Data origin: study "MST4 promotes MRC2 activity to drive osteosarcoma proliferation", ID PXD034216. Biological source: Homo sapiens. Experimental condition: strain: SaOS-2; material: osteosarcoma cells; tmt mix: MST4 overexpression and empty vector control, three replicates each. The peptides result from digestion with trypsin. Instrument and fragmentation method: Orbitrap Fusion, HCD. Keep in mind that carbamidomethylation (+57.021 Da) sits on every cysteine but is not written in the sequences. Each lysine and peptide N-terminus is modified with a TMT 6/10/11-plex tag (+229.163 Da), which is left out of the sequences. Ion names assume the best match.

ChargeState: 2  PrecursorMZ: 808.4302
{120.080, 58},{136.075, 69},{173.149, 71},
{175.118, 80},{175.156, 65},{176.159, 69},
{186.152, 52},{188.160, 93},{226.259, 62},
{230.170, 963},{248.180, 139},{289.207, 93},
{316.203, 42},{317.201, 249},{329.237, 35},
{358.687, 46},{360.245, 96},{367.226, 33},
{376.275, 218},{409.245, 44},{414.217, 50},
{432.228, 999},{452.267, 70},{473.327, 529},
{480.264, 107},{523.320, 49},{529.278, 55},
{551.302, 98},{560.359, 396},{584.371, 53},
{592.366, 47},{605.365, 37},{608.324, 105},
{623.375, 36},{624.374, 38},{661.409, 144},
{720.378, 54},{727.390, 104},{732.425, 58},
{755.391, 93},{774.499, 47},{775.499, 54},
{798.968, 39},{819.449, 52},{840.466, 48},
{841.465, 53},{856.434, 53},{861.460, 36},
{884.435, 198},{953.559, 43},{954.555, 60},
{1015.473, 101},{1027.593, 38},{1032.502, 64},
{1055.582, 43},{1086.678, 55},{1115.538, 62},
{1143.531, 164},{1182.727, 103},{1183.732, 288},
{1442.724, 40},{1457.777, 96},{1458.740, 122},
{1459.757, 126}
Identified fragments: y1 (376.275) | y2 (473.327) | y4 (732.425) | y5 (861.460) | b1 (317.201) | b2 (480.264) | b3 (551.302) | b4 (608.324) | b5 (755.391) | b6 (884.435) | b7 (1015.473) | b8 (1143.531) | a1 (289.207) | a2 (452.267) | a5 (727.390) | a6 (856.434) | a8 (1115.538) | immonium F (120.080) | immonium Y (136.075) | intact tag (230.170)
Matches:
  SYAGFEMQPK, probability 0.99
Elemental formula: C68[13C]8H116N14[15N]2O20S; Calculated mass: 1614.8482 Da; Mass error: -1.4 ppm; Intensity explained: 45%; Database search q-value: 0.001; Taxon: Homo sapiens; Measured neutral mass: 1614.846 Da